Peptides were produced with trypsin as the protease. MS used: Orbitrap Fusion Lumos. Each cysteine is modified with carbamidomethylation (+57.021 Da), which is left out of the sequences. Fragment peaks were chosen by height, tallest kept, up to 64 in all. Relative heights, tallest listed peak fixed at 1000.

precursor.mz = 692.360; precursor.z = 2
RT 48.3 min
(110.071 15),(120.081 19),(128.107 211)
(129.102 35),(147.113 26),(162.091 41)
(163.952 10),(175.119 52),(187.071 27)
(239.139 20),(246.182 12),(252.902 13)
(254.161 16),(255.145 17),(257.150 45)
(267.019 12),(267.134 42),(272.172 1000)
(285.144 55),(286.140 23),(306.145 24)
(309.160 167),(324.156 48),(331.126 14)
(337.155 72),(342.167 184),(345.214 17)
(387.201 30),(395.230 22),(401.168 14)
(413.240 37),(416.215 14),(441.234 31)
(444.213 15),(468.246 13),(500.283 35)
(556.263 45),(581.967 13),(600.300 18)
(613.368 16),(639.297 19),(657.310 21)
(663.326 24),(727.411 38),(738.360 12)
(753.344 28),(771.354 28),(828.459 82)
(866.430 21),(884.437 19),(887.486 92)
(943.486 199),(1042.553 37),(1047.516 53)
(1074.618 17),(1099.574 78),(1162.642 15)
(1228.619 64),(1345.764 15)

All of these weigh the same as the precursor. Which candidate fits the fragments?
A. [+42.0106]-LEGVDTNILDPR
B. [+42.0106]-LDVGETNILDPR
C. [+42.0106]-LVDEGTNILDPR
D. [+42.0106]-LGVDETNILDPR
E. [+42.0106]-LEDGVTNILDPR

A
Tally of matched b and y ions: 18 for A, 12 for B, 12 for C, 12 for D and 14 for E.

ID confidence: good
Identified fragments: 175.12 y1+, 272.17 y2+, 387.20 y3+, 500.28 y4+, 613.37 y5+, 727.41 y6+, 828.46 y7+, 943.49 y8+, 1042.55 y9+, 1099.57 y10+, 1228.62 y11+, 285.14 b2+, 342.17 b3+, 441.23 b4+, 556.26 b5+, 657.31 b6+, 771.35 b7+, 884.44 b8+, 254.16 y2-H2O+, 255.15 y2-NH3+, 267.13 b2-H2O+, 324.16 b3-H2O+, 639.30 b6-H2O+, 753.34 b7-H2O+, 866.43 b8-H2O+, 128.11 a1+, 257.15 a2+, 413.24 a4+, 187.07 int(EG), 286.14 int(EGV), 331.13 int(DTN), 401.17 int(EGVD), 444.21 int(DTNI)